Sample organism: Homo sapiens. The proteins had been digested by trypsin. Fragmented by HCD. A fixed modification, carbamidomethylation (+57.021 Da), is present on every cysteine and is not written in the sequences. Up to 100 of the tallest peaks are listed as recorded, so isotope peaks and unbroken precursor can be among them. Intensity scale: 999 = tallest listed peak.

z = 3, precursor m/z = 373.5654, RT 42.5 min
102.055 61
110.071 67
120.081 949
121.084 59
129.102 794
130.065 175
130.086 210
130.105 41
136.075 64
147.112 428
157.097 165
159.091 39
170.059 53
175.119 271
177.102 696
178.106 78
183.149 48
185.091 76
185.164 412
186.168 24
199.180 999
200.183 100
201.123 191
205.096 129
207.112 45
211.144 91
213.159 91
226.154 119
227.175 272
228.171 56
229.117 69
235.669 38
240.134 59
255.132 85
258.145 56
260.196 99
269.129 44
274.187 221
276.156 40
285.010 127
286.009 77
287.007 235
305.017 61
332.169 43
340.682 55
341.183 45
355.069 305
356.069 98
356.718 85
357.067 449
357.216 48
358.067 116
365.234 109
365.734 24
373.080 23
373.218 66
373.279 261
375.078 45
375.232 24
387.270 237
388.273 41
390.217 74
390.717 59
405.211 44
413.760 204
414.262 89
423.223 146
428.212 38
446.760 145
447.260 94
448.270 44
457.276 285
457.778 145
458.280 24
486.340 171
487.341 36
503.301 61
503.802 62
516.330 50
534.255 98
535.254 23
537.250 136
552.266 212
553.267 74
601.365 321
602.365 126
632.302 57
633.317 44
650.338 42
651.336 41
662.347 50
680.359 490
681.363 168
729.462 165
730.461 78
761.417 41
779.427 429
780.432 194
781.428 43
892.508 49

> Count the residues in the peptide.
Number of residues: 9.

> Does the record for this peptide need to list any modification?
No modifications to list.

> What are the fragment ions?
y1 +K = 147.112, y2 +E = 276.156, y3 +F = 423.223, y4 +E = 552.266, y5 +K = 680.359, y5++ = 340.682, y6 +V = 779.427, y6++ = 390.217, y7 +I = 892.508, y7++ = 446.760, y8++ +I = 503.301, b2 +II = 227.175, y1-H2O = 129.102, y1-NH3 = 130.086, y2-H2O = 258.145, y3-H2O = 405.211, y4-H2O = 534.255, y5-H2O = 662.347, y5-NH3++ = 332.169, y6-H2O = 761.417, b7-NH3++ = 413.760, a2 = 199.180, immonium E = 102.055, immonium F = 120.081, immonium F iso1 = 121.084, y1-H2O iso1 = 130.105, a2 iso1 = 200.183, y5++ iso1 = 341.183, y6++ iso1 = 390.717, b7-NH3++ iso1 = 414.262, y7++ iso1 = 447.260, y8++ iso1 = 503.802, y4-H2O iso1 = 535.254, y4 iso1 = 553.267, y5 iso1 = 681.363, y6 iso1 = 780.432, y6 iso2 = 781.428

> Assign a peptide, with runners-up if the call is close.
* IIIVKEFEK - very strong

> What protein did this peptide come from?
Coiled-coil domain-containing protein 146 (CCDC146, Q8IYE0), residues 156 to 164.

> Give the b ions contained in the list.
b2.